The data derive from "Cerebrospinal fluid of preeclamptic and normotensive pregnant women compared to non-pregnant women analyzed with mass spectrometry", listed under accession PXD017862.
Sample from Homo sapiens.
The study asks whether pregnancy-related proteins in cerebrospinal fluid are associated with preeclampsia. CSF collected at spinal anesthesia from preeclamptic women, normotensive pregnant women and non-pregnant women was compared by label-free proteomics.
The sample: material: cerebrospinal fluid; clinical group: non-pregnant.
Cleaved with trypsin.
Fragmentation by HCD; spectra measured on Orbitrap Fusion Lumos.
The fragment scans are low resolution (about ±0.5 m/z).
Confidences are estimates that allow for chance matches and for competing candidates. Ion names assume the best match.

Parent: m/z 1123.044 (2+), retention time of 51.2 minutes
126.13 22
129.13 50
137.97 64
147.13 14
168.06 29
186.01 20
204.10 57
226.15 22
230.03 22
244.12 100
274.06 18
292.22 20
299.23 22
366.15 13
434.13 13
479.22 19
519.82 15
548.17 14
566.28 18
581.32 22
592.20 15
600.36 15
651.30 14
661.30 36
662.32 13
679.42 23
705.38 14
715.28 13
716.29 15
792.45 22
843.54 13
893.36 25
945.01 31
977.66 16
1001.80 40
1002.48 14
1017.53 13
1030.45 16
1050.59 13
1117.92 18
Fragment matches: 147.13 = y(1), 244.12 = y(2), 715.28 = y(7), 843.54 = y(8), 977.66 = y(19)++, 292.22 = b(2), 434.13 = b(4), 581.32 = b(5), 1017.53 = b(9), 945.01 = b(18)++, 1001.80 = b(19)++, 129.13 = y(1)-H2O, 226.15 = y(2)-H2O, 274.06 = b(2)-H2O
Shortlist:
- YKAAFTECCQAADKAACLLPK - probable
Modifications: none; Molecular formula: C98H157N25O29S3; Calculated mass: 2244.0741 Da; Matched intensity: 40%; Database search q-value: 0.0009; Protein's organism: Homo sapiens; Observed mass: 2244.073 Da